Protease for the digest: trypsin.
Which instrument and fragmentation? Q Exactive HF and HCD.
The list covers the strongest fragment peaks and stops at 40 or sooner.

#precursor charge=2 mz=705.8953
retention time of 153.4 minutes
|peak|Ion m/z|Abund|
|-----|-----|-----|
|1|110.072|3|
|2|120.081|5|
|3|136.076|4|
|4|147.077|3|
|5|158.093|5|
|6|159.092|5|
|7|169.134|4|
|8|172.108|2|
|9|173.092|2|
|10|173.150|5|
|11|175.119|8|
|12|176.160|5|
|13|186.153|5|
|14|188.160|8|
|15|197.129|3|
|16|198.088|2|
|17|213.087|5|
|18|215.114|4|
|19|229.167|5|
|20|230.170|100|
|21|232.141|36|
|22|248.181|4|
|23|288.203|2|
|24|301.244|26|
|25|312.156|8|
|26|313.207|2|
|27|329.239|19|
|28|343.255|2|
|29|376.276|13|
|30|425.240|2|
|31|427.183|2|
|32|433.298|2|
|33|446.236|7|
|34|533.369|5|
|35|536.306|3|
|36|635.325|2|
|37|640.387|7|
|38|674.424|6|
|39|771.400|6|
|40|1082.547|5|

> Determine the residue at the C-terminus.
It is arginine (R).

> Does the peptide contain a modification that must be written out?
Affirmative: a TMT 6/10/11-plex tag on the N-terminus.

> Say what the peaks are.
intact tag (230.170) | y2 (232.141) | a1 (301.244) | b1 (329.239) | y1 (175.119) | internal PVD (312.156) | y4 (446.236) | b4 (640.387) | y7 (771.400) | y1-NH3 (158.093) | y10 (1082.547) | y2-NH3 (215.114) | internal PDVD (427.183) | internal PVDL (425.240)

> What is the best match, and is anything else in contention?
#1 [TMT6plex]-VPVDLPDVDGR (very strong, 99%)

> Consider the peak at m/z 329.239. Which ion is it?
m/z 329.239 is assigned as b1, that is, the first residue (V), charge 1+.